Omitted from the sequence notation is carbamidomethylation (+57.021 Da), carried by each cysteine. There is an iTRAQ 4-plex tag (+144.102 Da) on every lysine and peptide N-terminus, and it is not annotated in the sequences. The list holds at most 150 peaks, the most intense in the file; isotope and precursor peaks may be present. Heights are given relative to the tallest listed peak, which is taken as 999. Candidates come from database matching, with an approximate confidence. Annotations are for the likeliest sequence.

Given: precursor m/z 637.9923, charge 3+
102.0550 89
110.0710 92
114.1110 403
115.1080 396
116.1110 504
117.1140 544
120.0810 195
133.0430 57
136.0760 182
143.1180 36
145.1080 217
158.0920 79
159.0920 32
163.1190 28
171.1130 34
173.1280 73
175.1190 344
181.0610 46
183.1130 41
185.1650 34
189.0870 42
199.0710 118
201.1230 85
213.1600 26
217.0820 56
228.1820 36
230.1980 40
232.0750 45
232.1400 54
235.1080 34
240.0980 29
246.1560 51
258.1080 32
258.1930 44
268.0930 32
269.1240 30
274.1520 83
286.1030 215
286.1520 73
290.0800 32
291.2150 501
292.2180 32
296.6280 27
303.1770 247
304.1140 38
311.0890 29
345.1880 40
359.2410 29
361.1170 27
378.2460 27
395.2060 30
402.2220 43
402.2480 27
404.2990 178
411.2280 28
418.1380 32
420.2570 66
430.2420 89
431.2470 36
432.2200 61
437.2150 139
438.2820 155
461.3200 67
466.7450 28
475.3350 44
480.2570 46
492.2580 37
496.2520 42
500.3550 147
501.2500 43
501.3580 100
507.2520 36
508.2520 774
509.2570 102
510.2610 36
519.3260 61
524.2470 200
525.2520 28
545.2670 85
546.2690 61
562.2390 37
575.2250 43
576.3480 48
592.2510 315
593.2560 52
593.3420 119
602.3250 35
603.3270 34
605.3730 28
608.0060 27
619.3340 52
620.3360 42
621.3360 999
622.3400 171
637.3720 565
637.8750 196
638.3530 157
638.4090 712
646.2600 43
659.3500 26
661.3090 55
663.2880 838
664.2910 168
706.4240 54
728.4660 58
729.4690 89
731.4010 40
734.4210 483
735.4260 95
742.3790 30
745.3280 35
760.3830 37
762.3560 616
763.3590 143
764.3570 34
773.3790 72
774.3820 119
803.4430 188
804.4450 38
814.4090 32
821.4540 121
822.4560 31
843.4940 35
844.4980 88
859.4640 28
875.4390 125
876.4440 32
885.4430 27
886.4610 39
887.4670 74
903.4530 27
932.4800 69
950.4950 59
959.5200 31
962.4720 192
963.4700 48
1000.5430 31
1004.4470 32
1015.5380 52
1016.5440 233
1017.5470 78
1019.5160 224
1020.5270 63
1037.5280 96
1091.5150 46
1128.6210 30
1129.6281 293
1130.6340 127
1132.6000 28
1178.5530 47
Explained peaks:
175.1190 y1 +R
303.1770 y2 +Q
432.2200 y3 +E
592.2510 y4 +C
296.6280 y4^2+
663.2880 y5 +A
762.3560 y6 +V
875.4390 y7 +L
962.4720 y8 +S
1091.5150 y9 +E
1178.5530 y10 +S
274.1520 b1 +E
437.2150 b2 +Y
508.2520 b3 +A
621.3360 b4 +L
734.4210 b5 +L
821.4540 b6 +S
950.4950 b7 +E
1037.5280 b8 +S
158.0920 y1-NH3
286.1520 y2-NH3
575.2250 y4-NH3
646.2600 y5-NH3
745.3280 y6-NH3
803.4430 b6-H2O
932.4800 b7-H2O
1019.5160 b8-H2O
1132.6000 b9-H2O
246.1560 a1
480.2570 a3
593.3420 a4
706.4240 a5
143.1180 internal VA-CO
171.1130 internal VA
173.1280 internal LS-CO
183.1130 internal LS-H2O
185.1650 internal LV-CO
189.0870 internal SE-CO
199.0710 internal SE-H2O
201.1230 internal LS
213.1600 internal LV
217.0820 internal SE
232.0750 internal AC
235.1080 internal YA
240.0980 internal EQ-H2O
258.1080 internal EQ
286.1030 internal SES-H2O
290.0800 internal CE
304.1140 internal SES
361.1170 internal ACE
418.1380 internal CEQ
102.0550 imm E
133.0430 imm C(cam)
136.0760 imm Y
145.1080 intact tag
114.1110 tag reporter
115.1080 tag reporter
116.1110 tag reporter
117.1140 tag reporter
509.2570 b3 13C
510.2610 b3 13C2
593.2560 y4 13C
622.3400 b4 13C
664.2910 y5 13C
735.4260 b5 13C
763.3590 y6 13C
764.3570 y6 13C2
804.4450 b6-H2O 13C
822.4560 b6 13C
876.4440 y7 13C
963.4700 y8 13C
1020.5270 b8-H2O 13C
Peptide call: EYALLSESLVACEQR
Est. probability: 0.99
Modifications: only the fixed ones; Mass error: +1.1 ppm; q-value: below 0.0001; Organism: Mus musculus; Residues the ladder does not order: none

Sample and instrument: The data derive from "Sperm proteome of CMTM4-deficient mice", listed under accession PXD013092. Organism of origin: Mus musculus. Sample conditions: material: sperm; itraq mix: Cmtm4 knockout and wild type. Protease for the digest: trypsin. The mass spectrometer was Q Exactive.